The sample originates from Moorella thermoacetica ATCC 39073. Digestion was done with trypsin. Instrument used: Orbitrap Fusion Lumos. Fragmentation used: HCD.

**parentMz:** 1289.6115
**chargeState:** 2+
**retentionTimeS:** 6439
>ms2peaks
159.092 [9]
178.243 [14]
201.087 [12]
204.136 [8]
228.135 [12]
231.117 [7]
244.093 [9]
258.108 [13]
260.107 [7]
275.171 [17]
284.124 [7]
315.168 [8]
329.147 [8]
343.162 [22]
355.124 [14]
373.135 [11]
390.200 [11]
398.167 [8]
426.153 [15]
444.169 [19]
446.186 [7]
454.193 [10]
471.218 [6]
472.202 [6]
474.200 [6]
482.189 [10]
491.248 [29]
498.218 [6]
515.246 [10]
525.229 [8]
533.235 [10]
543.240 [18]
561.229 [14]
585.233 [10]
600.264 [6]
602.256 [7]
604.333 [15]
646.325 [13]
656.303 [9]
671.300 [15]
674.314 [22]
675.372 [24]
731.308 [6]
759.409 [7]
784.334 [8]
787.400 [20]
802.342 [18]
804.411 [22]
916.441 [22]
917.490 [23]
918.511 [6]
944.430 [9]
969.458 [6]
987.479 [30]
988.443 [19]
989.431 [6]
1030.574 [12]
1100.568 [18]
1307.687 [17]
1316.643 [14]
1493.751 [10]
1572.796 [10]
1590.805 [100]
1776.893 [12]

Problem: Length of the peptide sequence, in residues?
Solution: Number of residues: 25.

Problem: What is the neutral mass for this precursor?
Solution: 2577.208 Da, where the mass equals 2 times (m/z − 1.00728).

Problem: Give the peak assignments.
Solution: y16 (1590.805) | y5 (491.248) | y7 (675.372) | y9 (917.490) | y8 (804.411) | internal DVQ (343.162) | y16-NH3(2+) (787.400) | b5 (444.169) | b8 (802.342) | b6 (543.240) | y3 (275.171) | y13 (1307.687) | b7 (671.300) | y6 (604.333) | internal PGEGGY (561.229) | b3 (258.108) | internal VQ (228.135) | y17 (1776.893) | b2 (201.087) | y10 (1030.574) | y4 (390.200) | internal EGAD (373.135) | y15 (1493.751) | a6 (515.246) | y16-H2O (1572.796) | internal GAD (244.093) | immonium W (159.092) | b6-H2O (525.229) | y2 (204.136) | internal PGEGG (398.167) | b4 (329.147) | b8-H2O (784.334) | internal QMW (446.186) | internal QM (260.107) | internal PGE (284.124) | internal MWPG (472.202) | internal DVQM (474.200)

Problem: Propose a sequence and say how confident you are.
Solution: AEGADVQMWPGEGGYLLEAITDAGK, 99%

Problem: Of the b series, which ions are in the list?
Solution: b2, b3, b4, b5, b6, b7 and b8.